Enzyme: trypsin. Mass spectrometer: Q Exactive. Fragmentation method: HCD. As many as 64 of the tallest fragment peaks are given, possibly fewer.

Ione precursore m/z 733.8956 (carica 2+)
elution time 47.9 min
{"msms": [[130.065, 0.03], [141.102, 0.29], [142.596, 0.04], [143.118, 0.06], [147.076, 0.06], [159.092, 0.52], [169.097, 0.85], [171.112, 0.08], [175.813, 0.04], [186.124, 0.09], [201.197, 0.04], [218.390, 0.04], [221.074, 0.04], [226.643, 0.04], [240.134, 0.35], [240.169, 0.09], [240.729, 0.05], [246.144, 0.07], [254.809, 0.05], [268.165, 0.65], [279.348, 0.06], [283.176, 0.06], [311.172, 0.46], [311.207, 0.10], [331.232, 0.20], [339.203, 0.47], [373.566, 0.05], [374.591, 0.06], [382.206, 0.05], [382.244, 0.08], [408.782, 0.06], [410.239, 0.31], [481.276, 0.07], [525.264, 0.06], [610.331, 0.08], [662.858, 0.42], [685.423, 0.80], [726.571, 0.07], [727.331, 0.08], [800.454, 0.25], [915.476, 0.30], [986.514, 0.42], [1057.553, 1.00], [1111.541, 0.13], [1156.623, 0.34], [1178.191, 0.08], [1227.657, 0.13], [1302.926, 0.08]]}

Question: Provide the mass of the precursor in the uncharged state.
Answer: 1465.777 Da, obtained as 2 × (m/z − 1.00728).

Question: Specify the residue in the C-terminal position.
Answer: Lysine, written K.

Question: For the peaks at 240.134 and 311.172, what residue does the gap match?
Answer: Subtraction gives 71.038, which matches the residue mass of alanine (A) (71.037).

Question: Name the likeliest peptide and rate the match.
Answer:
- AAPAVAADDPTGVALK (0.99)

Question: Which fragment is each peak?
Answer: 141.10 [int AP-28], 143.12 [int AV-28], 169.10 [int AP], 171.11 [int AV], 240.13 [b3], 268.17 [int PAV], 283.18 [a4], 311.17 [b4], 331.23 [y3], 339.20 [int APAV], 382.24 [a5], 410.24 [b5], 481.28 [b6], 525.26 [int PAVAAD], 662.86 [y14^2+], 685.42 [y7], 800.45 [y8], 915.48 [y9], 986.51 [y10], 1057.55 [y11], 1156.62 [y12], 1227.66 [y13]